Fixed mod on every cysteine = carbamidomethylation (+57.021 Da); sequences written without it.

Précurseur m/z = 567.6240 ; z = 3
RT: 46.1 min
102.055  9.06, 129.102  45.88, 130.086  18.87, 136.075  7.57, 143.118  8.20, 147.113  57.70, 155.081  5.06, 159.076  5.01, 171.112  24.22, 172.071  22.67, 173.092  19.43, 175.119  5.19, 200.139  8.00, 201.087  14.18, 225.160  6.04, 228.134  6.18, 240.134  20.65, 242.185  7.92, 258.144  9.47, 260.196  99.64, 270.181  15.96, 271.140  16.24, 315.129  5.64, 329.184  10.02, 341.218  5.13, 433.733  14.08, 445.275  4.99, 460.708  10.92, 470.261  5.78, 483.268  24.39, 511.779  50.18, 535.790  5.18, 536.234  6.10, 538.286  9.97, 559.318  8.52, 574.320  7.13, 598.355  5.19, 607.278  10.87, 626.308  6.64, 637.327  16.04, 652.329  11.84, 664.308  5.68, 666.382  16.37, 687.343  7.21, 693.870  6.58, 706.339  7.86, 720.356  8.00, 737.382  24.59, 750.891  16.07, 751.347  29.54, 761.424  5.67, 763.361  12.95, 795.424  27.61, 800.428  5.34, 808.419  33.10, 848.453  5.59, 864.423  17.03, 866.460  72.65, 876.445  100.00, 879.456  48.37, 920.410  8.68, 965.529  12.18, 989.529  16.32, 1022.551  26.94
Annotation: y1+ 147.113, y11++ 637.327, y12++ 693.870, y13++ 750.891, b2+ 201.087, b3+ 315.129, y1-H2O+ 129.102, y1-NH3+ 130.086, y2-H2O+ 200.139, a2+ 173.092, immonium E 102.055
Sequences that fit:
1. AENLSQNIDRNDLAK	90%
PTMs: none
Theoretical neutral mass: 1699.8489 Da
Precursor error: +0.7 ppm
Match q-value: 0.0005
Observed mass: 1699.850 Da
Likely also present: LGVAEKYDIK, charge 2, m/z 568.32; its peaks: b2+ 171.112, y2+ 260.196, b3+ 270.181, b4+ 341.218, b5+ 470.261, y4+ 538.286, b6+ 598.355, y5+ 666.382, y6+ 795.424, y7+ 866.460, b8+ 876.445, y8+ 965.529, b9+ 989.529, y9+ 1022.551

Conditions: Proteins were cut into peptides with trypsin. The measurements used Orbitrap Exploris 480 as the mass spectrometer and HCD for fragmentation.